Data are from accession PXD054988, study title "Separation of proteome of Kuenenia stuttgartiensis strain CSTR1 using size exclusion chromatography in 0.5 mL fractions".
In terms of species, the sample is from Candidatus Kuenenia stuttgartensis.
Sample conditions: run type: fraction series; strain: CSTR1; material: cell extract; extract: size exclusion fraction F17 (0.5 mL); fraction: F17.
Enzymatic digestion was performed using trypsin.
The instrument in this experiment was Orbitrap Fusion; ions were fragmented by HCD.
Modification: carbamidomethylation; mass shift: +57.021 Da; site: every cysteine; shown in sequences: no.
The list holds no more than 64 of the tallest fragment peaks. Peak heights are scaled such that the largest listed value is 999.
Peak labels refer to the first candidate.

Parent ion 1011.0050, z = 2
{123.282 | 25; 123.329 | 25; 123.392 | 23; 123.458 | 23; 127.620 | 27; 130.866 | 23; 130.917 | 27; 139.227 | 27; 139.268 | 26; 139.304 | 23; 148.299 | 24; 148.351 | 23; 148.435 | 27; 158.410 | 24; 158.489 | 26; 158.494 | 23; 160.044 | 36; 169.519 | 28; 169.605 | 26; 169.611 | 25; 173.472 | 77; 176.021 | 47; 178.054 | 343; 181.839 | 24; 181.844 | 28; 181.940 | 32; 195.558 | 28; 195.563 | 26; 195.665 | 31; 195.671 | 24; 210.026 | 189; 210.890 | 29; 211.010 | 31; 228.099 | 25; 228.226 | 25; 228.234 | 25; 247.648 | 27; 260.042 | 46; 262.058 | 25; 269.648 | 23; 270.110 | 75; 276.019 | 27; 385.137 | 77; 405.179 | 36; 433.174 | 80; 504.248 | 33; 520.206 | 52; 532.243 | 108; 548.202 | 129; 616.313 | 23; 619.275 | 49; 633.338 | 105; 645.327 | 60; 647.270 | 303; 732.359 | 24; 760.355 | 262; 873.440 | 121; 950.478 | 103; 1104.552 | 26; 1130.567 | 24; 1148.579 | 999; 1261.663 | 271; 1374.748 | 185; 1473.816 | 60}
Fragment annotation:
| m/z | ion |
|---|---|
| 633.338 | y5 |
| 950.478 | y8 +PGY |
| 1148.579 | y10 +PT |
| 1261.663 | y11 +I |
| 1374.748 | y12 +I |
| 1473.816 | y13 +V |
| 270.110 | b3 +DPG |
| 385.137 | b4 +D |
| 548.202 | b5 +Y |
| 647.270 | b6 +V |
| 760.355 | b7 +I |
| 873.440 | b8 +I |
| 616.313 | y5-NH3 |
| 1130.567 | y10-H2O |
| 520.206 | a5 |
| 619.275 | a6 |
| 732.359 | a7 |
| 433.174 | internal PGDY |
| 532.243 | internal PGDYV |
| 645.327 | internal PGDYVI |
Suggested sequence: DPGDYVIIPTPGYPPYTR
Posterior probability: 0.90
Competing matches: none close
Mods: none | Elemental formula: C95H137N21O28 | Matched intensity: 64% | Source protein: LL-diaminopimelate aminotransferase (dapC, Q1Q3U7) | Order taken from the database: D1-G3, P9-T10, P11-Y13, P14-R18